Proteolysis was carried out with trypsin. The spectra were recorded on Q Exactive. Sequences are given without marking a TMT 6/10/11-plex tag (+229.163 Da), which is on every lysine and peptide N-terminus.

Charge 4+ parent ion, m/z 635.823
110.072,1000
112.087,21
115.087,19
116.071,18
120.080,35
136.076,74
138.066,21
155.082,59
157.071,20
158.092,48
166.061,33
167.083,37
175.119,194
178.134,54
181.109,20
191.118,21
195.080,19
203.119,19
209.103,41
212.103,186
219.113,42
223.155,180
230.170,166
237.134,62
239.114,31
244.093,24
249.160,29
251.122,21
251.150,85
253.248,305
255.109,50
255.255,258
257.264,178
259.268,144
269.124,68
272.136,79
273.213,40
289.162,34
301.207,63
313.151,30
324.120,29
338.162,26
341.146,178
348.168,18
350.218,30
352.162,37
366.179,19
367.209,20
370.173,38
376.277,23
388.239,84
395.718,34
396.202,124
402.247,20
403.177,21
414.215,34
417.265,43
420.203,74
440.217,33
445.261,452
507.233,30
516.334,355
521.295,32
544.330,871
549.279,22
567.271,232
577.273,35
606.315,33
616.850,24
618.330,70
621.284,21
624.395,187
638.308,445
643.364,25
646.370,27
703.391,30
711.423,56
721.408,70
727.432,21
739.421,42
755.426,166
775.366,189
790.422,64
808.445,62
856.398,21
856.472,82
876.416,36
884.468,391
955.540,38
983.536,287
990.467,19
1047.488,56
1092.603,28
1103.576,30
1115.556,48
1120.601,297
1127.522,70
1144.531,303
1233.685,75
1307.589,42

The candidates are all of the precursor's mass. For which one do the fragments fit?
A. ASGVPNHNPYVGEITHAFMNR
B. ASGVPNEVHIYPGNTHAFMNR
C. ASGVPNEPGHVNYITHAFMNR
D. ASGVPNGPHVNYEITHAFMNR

ASGVPNEVHIYPGNTHAFMNR (B).

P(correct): 0.99
Fragment matches:
m/z 175.119: y1
m/z 289.162: y2
m/z 420.203: y3
m/z 567.271: y4
m/z 638.308: y5
m/z 775.366: y6
m/z 876.416: y7
m/z 990.467: y8
m/z 1047.488: y9
m/z 1144.531: y10
m/z 1307.589: y11
m/z 301.207: b1
m/z 388.239: b2
m/z 445.261: b3
m/z 544.330: b4
m/z 755.426: b6
m/z 884.468: b7
m/z 983.536: b8
m/z 1120.601: b9
m/z 1233.685: b10
m/z 158.092: y1-NH3
m/z 272.136: y2-NH3
m/z 403.177: y3-NH3
m/z 621.284: y5-NH3
m/z 1103.576: b9-NH3
m/z 273.213: a1
m/z 417.265: a3
m/z 516.334: a4
m/z 727.432: a6
m/z 856.472: a7
m/z 955.540: a8
m/z 1092.603: a9
m/z 155.082: internal PG
m/z 181.109: internal HA-CO
m/z 191.118: internal AF-CO
m/z 209.103: internal HA
m/z 212.103: internal PN
m/z 219.113: internal AF
m/z 223.155: internal HI-CO
m/z 237.134: internal VH
m/z 239.114: internal TH
m/z 244.093: internal NE
m/z 251.150: internal HI
m/z 269.124: internal PGN
m/z 341.146: internal PNE
m/z 348.168: internal EVH-H2O
m/z 350.218: internal VHI
m/z 366.179: internal EVH
m/z 370.173: internal PGNT
m/z 414.215: internal HIY
m/z 440.217: internal VPNE
m/z 507.233: internal PGNTH
m/z 577.273: internal PNEVH
m/z 110.072: Imm-H
m/z 112.087: Imm-R-NH3
m/z 120.080: Imm-F
m/z 136.076: Imm-Y
m/z 230.170: intact tag